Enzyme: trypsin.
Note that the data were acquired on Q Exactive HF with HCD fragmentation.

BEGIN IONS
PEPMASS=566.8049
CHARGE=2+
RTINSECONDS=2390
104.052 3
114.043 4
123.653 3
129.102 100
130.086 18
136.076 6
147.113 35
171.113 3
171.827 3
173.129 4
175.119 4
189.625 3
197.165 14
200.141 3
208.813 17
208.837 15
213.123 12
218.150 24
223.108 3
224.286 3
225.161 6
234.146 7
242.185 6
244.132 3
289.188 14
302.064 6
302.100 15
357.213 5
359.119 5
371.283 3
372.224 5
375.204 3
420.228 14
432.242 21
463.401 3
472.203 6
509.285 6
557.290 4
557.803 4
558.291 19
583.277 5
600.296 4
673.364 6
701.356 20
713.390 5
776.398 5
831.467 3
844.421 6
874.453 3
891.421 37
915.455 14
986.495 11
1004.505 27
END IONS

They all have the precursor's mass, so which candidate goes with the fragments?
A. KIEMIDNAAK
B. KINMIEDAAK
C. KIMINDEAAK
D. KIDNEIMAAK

KIDNEIMAAK, choice D. The counts of b and y ions that match are 9 for A, 9 for B, 9 for C and 14 for D.

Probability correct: 99%
Peak labels: 104.052 [immonium M], 129.102 [y1-H2O+], 130.086 [y1-NH3+], 147.113 [y1+], 200.141 [y2-H2O+], 218.150 [y2+], 225.161 [b2-NH3+], 242.185 [b2+], 289.188 [y3+], 357.213 [b3+], 359.119 [DNE internal], 420.228 [y4+], 472.203 [IDNE internal], 557.803 [prec-H2O++], 558.291 [prec-NH3++], 583.277 [b5-NH3+], 600.296 [b5+], 713.390 [b6+], 776.398 [y7+], 844.421 [b7+], 891.421 [y8+], 915.455 [b8+], 986.495 [b9+], 1004.505 [y9+]